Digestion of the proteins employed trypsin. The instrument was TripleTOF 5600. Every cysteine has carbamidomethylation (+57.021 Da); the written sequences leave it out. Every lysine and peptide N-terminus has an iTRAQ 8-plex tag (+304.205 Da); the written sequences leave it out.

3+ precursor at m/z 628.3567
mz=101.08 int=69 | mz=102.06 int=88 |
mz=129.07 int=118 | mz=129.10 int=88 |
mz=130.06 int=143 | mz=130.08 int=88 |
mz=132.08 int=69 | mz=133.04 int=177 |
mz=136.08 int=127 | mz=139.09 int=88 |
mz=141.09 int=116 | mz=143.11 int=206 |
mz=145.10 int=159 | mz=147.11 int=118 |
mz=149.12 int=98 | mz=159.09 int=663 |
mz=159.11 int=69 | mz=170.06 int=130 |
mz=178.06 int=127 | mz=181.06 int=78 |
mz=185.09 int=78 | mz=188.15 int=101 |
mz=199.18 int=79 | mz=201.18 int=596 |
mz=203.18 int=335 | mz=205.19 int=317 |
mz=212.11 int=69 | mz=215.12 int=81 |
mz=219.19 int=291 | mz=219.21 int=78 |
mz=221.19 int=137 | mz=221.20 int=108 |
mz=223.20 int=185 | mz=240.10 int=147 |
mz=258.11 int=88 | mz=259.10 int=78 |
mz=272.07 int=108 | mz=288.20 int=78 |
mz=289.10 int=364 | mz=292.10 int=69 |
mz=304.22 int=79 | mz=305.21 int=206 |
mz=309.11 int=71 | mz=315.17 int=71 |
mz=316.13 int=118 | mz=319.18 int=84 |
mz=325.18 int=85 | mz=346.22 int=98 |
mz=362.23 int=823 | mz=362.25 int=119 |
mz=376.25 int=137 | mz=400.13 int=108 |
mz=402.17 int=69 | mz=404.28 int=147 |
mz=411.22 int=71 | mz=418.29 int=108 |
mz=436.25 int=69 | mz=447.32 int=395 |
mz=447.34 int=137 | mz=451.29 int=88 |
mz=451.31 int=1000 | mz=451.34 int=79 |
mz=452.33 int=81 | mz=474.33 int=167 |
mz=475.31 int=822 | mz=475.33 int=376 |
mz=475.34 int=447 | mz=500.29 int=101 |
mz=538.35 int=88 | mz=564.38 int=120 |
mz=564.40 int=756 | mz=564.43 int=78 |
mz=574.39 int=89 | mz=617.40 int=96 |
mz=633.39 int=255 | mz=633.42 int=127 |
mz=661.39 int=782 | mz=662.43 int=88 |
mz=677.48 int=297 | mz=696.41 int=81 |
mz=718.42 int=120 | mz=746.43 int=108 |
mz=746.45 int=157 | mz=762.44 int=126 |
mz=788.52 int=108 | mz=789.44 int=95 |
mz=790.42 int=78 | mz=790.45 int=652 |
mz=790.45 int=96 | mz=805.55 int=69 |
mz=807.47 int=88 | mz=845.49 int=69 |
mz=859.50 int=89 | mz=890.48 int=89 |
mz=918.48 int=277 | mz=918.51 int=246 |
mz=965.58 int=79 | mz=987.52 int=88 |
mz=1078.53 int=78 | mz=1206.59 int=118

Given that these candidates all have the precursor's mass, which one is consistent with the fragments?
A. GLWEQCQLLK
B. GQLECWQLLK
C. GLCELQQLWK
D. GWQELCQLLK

Option A. Counting the matched b and y ions gives 12 for A, 7 for B, 3 for C and 9 for D.

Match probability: 99%
Ions assigned:
ion	m/z
y(1)	451.31
y(2)	564.40
y(3)	677.48
y(4)	805.55
y(5)	965.58
b(1)	362.23
b(2)	475.31
b(3)	661.39
b(4)	790.45
b(5)	918.51
b(6)	1078.53
b(7)	1206.59
y(4)-NH3	788.52
a(2)	447.32
a(4)	762.44
imm(E)	102.06
imm(C(cam))	133.04
imm(W)	159.09
whole tag	305.21